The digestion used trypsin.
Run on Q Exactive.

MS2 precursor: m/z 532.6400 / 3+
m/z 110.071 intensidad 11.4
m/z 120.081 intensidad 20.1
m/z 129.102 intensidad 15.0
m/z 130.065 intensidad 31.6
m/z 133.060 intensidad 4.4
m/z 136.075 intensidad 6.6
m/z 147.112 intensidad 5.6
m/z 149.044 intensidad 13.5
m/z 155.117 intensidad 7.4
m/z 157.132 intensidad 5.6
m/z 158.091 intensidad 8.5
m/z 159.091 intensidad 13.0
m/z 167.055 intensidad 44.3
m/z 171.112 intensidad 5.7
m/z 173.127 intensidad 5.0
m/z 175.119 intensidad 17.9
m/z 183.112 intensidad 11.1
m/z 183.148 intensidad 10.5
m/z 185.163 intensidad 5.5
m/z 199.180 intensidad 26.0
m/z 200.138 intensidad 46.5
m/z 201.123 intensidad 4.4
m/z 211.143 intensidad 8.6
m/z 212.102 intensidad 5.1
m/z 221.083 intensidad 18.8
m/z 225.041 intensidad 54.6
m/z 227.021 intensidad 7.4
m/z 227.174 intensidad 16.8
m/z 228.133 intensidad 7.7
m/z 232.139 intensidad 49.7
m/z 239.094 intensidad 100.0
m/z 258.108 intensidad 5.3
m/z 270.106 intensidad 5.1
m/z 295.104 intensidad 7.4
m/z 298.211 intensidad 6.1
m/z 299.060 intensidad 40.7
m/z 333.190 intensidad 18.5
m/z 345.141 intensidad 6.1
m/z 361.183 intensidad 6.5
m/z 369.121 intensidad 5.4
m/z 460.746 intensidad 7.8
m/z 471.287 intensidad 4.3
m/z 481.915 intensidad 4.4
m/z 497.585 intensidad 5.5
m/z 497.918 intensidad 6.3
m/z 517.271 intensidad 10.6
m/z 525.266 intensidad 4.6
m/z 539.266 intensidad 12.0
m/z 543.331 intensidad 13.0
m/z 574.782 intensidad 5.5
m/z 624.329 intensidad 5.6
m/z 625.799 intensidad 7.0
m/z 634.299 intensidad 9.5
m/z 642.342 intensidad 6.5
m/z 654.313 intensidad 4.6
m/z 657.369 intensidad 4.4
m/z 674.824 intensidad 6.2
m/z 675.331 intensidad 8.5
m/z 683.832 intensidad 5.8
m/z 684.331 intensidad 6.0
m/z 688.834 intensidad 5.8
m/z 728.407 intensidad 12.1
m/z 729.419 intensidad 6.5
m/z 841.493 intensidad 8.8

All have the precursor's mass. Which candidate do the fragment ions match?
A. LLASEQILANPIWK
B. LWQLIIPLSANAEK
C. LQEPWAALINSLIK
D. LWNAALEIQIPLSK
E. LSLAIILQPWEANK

Answer A: LLASEQILANPIWK.

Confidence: firm, 99%
What each peak is:
y1-H2O: 129.102
y1: 147.112
imm(W): 159.091
a2: 199.180
b2: 227.174
b3: 298.211
y2: 333.190
y4: 543.331
b6-H2O: 624.329
b6: 642.342
y5: 657.369
y6: 728.407
y7: 841.493